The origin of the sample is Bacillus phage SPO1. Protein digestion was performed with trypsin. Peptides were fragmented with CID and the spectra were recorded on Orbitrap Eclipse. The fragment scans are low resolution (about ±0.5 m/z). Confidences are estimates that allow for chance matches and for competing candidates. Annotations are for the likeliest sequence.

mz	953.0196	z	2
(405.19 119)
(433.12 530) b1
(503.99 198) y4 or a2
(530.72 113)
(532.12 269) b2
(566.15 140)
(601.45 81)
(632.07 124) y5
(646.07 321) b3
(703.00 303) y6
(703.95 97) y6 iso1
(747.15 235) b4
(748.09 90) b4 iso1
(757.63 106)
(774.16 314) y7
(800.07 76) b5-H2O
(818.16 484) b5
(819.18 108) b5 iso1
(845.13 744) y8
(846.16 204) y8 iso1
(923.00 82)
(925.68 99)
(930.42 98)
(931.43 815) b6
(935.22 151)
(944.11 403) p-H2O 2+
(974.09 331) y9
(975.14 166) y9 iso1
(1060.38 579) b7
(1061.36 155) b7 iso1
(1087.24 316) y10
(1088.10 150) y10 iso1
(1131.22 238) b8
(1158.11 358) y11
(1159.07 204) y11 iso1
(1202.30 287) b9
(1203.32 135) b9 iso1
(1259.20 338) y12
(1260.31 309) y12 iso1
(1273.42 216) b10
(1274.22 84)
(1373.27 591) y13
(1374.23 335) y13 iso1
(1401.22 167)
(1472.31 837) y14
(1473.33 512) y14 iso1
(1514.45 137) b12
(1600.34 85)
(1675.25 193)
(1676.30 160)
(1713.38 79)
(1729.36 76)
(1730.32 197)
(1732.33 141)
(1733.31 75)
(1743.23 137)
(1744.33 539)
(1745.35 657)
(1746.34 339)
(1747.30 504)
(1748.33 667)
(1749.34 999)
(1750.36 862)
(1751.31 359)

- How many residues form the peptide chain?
  Peptide length = 15 residues.

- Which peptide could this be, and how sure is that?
  [TMTpro]-QVNTALEAAAQLSER (0.99)

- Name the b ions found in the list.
  b1, b2, b3, b4, b5, b6, b7, b8, b9, b10 and b12.